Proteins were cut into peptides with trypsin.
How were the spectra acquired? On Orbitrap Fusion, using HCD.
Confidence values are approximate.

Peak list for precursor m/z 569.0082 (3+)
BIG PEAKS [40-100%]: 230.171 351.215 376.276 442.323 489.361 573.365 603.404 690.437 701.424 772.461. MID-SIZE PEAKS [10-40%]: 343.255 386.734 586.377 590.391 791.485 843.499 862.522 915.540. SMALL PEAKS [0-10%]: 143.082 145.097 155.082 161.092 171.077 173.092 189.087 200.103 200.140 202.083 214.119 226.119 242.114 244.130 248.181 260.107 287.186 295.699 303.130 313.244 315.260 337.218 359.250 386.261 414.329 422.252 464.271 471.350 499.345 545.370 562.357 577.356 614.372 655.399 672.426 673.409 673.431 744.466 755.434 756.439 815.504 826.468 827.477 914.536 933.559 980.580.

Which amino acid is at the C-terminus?
The residue is lysine (K).

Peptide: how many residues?
12 residues long.

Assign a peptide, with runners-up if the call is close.
  [TMT6plex]-IVMQAAATSNLK[TMT6plex] (confident)

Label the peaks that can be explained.
AA internal = 143.08, AT-CO internal = 145.10, AT-H2O internal = 155.08, TS-CO internal = 161.09, TS-H2O internal = 171.08, AT internal = 173.09, TS internal = 189.09, QA internal = 200.10, SN internal = 202.08, AAA internal = 214.12, AAT-H2O internal = 226.12, whole tag = 230.17, AAT internal = 244.13, MQ internal = 260.11, TSN internal = 303.13, a1 = 315.26, b1 = 343.26, y1-NH3 = 359.25, y1 = 376.28, a2 = 414.33, b2 = 442.32, y2-H2O = 471.35, y2 = 489.36, a3 = 545.37, b3 = 573.37, y3-NH3 = 586.38, y3 = 603.40, y4-H2O = 672.43, y4-NH3 = 673.41, a4 = 673.43, y4 = 690.44, b4 = 701.42, a5 = 744.47, b5-NH3 = 755.43, b5 = 772.46, y5 = 791.49, a6 = 815.50, b6-NH3 = 826.47, b6 = 843.50, y6 = 862.52, b7 = 914.54, y7-H2O = 915.54, y7 = 933.56

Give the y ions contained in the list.
y1, y2, y3, y4, y5, y6 and y7.

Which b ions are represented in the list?
b1, b2, b3, b4, b5, b6 and b7.

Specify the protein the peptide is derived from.
Uncharacterized protein, isoform B (CT19744, A0A0B4K6I6), residues 264 to 275; it is shared, with other genes numbering 2.